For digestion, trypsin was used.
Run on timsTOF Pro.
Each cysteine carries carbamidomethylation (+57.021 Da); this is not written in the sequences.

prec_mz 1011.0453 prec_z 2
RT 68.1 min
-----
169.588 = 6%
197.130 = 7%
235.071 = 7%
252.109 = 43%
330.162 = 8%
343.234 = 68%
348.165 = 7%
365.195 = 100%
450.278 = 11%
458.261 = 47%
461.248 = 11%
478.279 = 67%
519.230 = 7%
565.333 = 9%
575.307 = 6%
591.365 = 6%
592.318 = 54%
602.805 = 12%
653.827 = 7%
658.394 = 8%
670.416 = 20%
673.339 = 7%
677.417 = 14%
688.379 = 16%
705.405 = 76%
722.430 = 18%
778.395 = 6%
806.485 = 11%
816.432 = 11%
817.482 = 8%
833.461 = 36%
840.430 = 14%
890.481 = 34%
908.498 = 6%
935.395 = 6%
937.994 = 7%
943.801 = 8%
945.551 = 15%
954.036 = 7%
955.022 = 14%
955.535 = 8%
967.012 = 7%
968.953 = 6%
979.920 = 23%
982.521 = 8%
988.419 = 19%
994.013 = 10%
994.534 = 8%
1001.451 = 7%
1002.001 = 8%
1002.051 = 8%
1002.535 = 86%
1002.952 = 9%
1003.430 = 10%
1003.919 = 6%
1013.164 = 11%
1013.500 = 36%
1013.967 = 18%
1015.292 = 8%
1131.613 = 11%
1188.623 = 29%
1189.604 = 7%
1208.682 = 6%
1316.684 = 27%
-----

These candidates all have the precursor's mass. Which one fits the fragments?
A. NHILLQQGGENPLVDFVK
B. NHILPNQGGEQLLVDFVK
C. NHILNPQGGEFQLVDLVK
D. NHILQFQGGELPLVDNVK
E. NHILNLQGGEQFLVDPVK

NHILNLQGGEQFLVDPVK, option E. Totals of matched b and y ions: 8 for A, 5 for B, 6 for C, 5 for D and 18 for E.

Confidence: 99%
Peak annotations: 343.23 -> y3, 458.26 -> y4, 670.42 -> y6, 817.48 -> y7, 945.55 -> y8, 1131.61 -> y10, 1188.62 -> y11, 1316.68 -> y12, 954.04 -> y17²⁺, 252.11 -> b2, 365.20 -> b3, 478.28 -> b4, 592.32 -> b5, 705.41 -> b6, 833.46 -> b7, 890.48 -> b8, 602.81 -> b11²⁺, 937.99 -> b17²⁺, 348.17 -> b3-NH3, 461.25 -> b4-NH3, 688.38 -> b6-NH3, 816.43 -> b7-NH3, 1002.05 -> precursor-H2O²⁺, 1002.54 -> precursor-NH3²⁺, 197.13 -> int. PV